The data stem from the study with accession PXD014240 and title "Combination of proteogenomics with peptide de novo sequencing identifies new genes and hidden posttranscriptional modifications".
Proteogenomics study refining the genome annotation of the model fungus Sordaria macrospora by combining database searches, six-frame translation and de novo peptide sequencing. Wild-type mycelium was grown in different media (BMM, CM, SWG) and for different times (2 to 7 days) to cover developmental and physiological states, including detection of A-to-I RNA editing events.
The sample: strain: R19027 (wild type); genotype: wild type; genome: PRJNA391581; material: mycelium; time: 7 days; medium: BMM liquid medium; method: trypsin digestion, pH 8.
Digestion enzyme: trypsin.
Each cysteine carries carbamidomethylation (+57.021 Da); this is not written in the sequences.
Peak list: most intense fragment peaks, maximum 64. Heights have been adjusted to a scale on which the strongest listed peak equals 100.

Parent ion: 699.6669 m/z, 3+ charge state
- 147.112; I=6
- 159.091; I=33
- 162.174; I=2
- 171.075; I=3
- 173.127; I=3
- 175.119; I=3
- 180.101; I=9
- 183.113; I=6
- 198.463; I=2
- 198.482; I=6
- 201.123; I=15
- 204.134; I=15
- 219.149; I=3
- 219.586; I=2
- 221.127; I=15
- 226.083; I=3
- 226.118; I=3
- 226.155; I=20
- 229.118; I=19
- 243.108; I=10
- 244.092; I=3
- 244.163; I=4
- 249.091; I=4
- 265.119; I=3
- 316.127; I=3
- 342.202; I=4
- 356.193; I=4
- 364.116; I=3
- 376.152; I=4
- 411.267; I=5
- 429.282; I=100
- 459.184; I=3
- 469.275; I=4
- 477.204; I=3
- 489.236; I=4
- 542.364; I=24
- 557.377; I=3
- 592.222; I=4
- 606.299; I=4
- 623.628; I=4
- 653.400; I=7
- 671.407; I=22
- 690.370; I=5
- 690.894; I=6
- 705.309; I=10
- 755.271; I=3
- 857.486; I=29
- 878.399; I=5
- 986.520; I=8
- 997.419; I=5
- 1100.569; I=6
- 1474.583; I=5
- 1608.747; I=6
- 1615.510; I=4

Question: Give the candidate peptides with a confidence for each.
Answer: IDIM(+15.99)TDYENEWEIPKGK
Confidence: 99%

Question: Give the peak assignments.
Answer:
mz,ion
147.112,y(1)
159.091,W immonium
201.123,a(2)
204.134,y(2)
226.083,EN-18 internal
226.155,PK internal
229.118,b(2)
244.092,EN internal
249.091,M(+15.99)T internal
316.127,EW internal
342.202,b(3)
364.116,M(+15.99)TD internal
376.152,DIM(+15.99) internal
411.267,y(4)-18
429.282,y(4)
489.236,b(4)
542.364,y(5)
606.299,y(10)-18(2+)
623.628,y(15)(3+)
653.400,y(6)-18
671.407,y(6)
705.309,b(6)
857.486,y(7)
878.399,y(14)(2+)
986.520,y(8)
997.419,b(8)
1100.569,y(9)
1608.747,y(13)